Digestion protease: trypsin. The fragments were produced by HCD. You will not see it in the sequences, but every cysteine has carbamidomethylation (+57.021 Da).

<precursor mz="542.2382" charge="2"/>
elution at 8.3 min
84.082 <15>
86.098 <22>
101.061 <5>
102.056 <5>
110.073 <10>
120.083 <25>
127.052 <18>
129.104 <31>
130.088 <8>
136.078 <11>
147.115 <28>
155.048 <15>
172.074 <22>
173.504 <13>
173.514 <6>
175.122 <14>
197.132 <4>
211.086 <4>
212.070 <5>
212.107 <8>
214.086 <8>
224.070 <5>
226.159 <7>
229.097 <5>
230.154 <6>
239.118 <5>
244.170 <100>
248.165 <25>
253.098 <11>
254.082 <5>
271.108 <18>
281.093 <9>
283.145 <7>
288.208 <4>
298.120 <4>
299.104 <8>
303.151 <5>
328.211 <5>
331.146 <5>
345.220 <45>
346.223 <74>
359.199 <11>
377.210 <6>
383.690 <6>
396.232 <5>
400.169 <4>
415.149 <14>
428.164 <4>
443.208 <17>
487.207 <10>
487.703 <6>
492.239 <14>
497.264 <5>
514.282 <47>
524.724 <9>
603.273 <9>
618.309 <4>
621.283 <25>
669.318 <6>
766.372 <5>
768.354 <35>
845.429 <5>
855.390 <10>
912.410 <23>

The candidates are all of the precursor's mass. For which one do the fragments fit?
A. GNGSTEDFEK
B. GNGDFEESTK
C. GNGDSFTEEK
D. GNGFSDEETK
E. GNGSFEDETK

E
Matched b and y ions by option: 6 for A, 6 for B, 5 for C, 8 for D and 10 for E.

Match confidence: 0.99
Ions assigned:
mz,ion
147.115,y1
248.165,y2
377.210,y3
492.239,y4
621.283,y5
768.354,y6
855.390,y7
912.410,y8
172.074,b2
229.097,b3
129.104,y1-18
130.088,y1-17
230.154,y2-18
359.199,y3-18
603.273,y5-18
155.048,b2-17
211.086,b3-18
212.070,b3-17
298.120,b4-18
299.104,b4-17
84.082,K-17 immonium
102.056,E immonium
120.083,F immonium